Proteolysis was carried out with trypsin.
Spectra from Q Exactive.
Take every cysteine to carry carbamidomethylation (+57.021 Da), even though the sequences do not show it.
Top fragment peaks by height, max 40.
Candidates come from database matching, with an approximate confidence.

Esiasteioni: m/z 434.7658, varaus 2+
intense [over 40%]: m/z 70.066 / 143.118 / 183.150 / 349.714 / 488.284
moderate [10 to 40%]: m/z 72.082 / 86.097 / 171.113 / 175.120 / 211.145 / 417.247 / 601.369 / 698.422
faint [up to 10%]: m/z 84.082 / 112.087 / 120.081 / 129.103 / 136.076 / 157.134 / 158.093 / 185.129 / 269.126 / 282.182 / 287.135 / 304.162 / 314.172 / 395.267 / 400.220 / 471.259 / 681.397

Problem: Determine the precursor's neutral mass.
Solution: 867.517 Da = 2 × (m/z − 1.00728).

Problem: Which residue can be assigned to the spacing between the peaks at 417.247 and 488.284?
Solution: The observed gap, 71.037, agrees with the residue mass of alanine (A), 71.037.

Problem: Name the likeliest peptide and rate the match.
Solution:
#1 AVPIALER: 99%

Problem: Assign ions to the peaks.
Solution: 175.120: y_1; 304.162: y_2; 417.247: y_3; 488.284: y_4; 601.369: y_5; 698.422: y_6; 349.714: y_6(2+); 171.113: b_2; 158.093: y_1-17; 287.135: y_2-17; 400.220: y_3-17; 471.259: y_4-17; 681.397: y_6-17; 143.118: a_2; 157.134: internal IA-28; 183.150: internal PI-28; 185.129: internal IA; 211.145: internal PI; 282.182: internal PIA; 314.172: internal ALE; 395.267: internal PIAL; 70.066: imm. P; 72.082: imm. V; 86.097: imm. L/I; 112.087: imm. R-17